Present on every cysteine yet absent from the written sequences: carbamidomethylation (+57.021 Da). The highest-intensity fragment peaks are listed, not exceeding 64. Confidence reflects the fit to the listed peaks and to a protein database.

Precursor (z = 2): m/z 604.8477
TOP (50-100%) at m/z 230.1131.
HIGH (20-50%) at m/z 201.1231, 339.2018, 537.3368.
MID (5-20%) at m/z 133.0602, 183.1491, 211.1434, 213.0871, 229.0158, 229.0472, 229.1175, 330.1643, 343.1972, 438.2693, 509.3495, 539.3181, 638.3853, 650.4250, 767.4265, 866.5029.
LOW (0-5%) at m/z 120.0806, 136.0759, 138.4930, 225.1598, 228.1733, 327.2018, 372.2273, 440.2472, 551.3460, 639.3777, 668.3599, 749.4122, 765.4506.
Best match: DITPLQVVLPN
How sure: 99%
Mods: none
Theoretical neutral mass: 1207.6812 Da
Precursor mass error: -0.3 ppm
Matched intensity: 81%
Protein's organism: Homo sapiens
Termini: one end was not made by the enzyme
Peak labels:
- 133.0602: y1
- 183.1491: internal PL-28
- 201.1231: a2
- 211.1434: internal PL
- 213.0871: y2-17
- 229.1175: b2
- 230.1131: y2
- 327.2018: internal QVV
- 330.1643: b3
- 339.2018: internal PLQ
- 343.1972: y3
- 438.2693: internal PLQV
- 440.2472: internal TPLQ
- 537.3368: internal PLQVV
- 650.4250: internal PLQVVL
- 668.3599: b6
- 749.4122: b7-18
- 765.4506: y7-17
- 767.4265: b7
- 866.5029: b8

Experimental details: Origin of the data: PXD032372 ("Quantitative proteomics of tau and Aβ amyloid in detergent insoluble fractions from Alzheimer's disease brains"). The sample material stems from Homo sapiens. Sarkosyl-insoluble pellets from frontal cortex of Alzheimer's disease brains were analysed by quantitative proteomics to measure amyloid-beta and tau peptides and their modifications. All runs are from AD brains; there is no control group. Enzyme used for proteolysis: trypsin. Instrument: Orbitrap Eclipse; fragmentation: HCD.